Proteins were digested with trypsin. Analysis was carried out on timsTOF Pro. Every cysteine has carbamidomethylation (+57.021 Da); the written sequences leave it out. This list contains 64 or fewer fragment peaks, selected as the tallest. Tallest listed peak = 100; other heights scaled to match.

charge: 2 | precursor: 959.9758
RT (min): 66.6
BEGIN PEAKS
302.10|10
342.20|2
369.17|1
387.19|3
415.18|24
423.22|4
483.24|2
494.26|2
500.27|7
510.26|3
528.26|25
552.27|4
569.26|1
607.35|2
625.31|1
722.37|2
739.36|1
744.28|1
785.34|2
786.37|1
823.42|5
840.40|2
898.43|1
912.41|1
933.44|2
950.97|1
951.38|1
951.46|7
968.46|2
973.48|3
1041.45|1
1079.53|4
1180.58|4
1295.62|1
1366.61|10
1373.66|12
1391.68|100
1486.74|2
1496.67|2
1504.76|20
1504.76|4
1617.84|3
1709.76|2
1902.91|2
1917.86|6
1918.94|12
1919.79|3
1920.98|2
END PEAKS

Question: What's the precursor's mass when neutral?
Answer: The calculation (m/z − 1.00728) × 2 returns 1917.937 Da.

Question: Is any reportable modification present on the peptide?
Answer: No, none to report.

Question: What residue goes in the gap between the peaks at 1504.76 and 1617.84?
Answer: Spacing 113.08 -> leucine or isoleucine (L/I), residue mass 113.08.

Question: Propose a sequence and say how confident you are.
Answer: DGEILPNTQQTDLAFEK 0.99

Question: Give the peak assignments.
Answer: 302.10 -> b3; 387.19 -> a4; 415.18 -> b4; 423.22 -> y3; 494.26 -> y4; 500.27 -> a5; 510.26 -> b5-H2O; 528.26 -> b5; 569.26 -> int. PNTQQ; 607.35 -> y5; 625.31 -> b6; 722.37 -> y6; 739.36 -> b7; 823.42 -> y7; 840.40 -> b8; 950.97 -> prec-H2O 2+; 951.46 -> y8; 968.46 -> b9; 1079.53 -> y9; 1180.58 -> y10; 1373.66 -> y12-H2O; 1391.68 -> y12; 1486.74 -> y13-H2O; 1504.76 -> y13; 1617.84 -> y14; 1918.94 -> prec

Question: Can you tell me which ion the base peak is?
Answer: m/z 1391.68 is y12: the last 12 residues (PNTQQTDLAFEK), charge 1+.

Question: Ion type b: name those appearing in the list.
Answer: b3, b4, b5, b6, b7, b8 and b9.

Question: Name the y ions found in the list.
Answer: y3, y4, y5, y6, y7, y8, y9, y10, y12, y13 and y14.

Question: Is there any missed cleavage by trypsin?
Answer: It has none.